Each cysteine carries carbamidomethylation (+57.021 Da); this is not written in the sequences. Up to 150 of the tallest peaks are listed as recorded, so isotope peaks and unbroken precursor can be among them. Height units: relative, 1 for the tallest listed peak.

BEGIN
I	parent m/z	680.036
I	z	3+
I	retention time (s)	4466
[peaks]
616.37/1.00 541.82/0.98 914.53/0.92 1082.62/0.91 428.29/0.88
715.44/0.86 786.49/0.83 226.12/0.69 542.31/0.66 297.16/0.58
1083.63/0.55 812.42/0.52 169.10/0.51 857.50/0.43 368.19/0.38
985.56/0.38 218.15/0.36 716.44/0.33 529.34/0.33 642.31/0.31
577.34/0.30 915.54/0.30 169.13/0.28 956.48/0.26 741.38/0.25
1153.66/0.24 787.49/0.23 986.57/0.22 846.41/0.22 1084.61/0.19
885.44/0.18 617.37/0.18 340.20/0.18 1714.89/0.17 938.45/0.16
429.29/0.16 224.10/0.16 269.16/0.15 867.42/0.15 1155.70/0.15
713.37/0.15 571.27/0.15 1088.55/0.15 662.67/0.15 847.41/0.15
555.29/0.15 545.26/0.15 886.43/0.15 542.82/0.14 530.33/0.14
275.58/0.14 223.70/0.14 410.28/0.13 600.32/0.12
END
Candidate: GSPVSTADAVAPAGAAVSTPLAK (prob. 0.99)
PTMs: none | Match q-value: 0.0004 | Measured neutral mass: 2037.086 Da
Marked peaks: 218.15 = y2, 428.29 = y4, 529.34 = y5, 616.37 = y6, 715.44 = y7, 786.49 = y8, 857.50 = y9, 914.53 = y10, 985.56 = y11, 1082.62 = y12, 541.82 = y12++, 1153.66 = y13, 577.34 = y13++, 885.44 = b10, 956.48 = b11, 410.28 = y4-H2O, 224.10 = b3-H2O, 867.42 = b10-H2O, 938.45 = b11-H2O, 169.10 = AP internal, 226.12 = PAG internal, 297.16 = APAG internal, 368.19 = PAGAA internal, 571.27 = PVSTAD internal, 429.29 = y4 iso1, 530.33 = y5 iso1, 542.31 = y12++ iso1, 542.82 = y12++ iso2, 716.44 = y7 iso1, 787.49 = y8 iso1, 915.54 = y10 iso1, 986.57 = y11 iso1, 1083.63 = y12 iso1

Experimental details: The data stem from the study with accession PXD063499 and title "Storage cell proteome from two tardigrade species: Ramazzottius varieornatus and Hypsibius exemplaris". Organisms in this study: Ramazzottius varieornatus and Hypsibius exemplaris. Recorded for this sample: material: storage cells; treatment: starved 48 h. Peptides were produced with trypsin as the protease. Acquisition: HCD on Orbitrap Exploris 480.